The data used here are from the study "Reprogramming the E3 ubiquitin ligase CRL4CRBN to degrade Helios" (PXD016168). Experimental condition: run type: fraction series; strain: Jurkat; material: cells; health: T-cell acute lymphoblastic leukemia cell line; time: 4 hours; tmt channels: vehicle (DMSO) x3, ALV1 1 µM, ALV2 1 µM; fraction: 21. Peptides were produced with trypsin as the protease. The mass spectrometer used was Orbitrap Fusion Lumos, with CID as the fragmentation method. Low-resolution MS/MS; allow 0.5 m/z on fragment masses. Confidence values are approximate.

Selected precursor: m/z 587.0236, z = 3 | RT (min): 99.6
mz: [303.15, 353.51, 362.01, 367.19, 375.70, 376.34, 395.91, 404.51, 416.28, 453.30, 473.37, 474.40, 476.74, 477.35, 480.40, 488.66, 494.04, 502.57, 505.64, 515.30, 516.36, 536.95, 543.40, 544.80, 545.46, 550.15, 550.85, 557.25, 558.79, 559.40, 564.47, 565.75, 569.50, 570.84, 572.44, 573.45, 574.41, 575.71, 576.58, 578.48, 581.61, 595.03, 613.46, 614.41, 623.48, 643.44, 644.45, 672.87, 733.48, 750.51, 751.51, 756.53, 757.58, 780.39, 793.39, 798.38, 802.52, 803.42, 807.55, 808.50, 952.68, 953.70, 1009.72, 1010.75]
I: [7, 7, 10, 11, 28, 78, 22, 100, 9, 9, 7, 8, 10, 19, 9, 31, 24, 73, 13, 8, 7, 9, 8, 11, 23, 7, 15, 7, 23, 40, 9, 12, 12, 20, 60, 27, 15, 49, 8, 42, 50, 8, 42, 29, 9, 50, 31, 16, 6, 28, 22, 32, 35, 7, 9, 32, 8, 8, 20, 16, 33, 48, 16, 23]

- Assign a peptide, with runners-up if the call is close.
  1. [TMT6plex]-VGINHGPVIAGVIGAR - near certain

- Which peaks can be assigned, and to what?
  - 303.15: y3
- 375.70: b5(2+)
- 404.51: b6(2+)
- 416.28: y4
- 476.74: y10(2+)
- 502.57: b8(2+)
- 505.64: y11(2+)
- 515.30: y5
- 558.79: b9(2+)
- 572.44: y6
- 573.45: y6 M+1
- 613.46: b4
- 643.44: y7
- 733.48: b5-17
- 750.51: b5
- 756.53: y8
- 757.58: b14(2+)
- 807.55: b6
- 952.68: y10
- 1009.72: y11

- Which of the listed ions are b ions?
  b4, b5, b6, b8, b9 and b14.

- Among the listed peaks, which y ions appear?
  y3, y4, y5, y6, y7, y8, y10 and y11.

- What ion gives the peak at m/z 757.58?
  The identity of the m/z 757.58 peak is b14(2+): the first 14 residues (VGINHGPVIAGVIG), charge 2+.

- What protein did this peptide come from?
  Adenylate cyclase type 7 (ADCY7, P51828), residues 990 to 1005.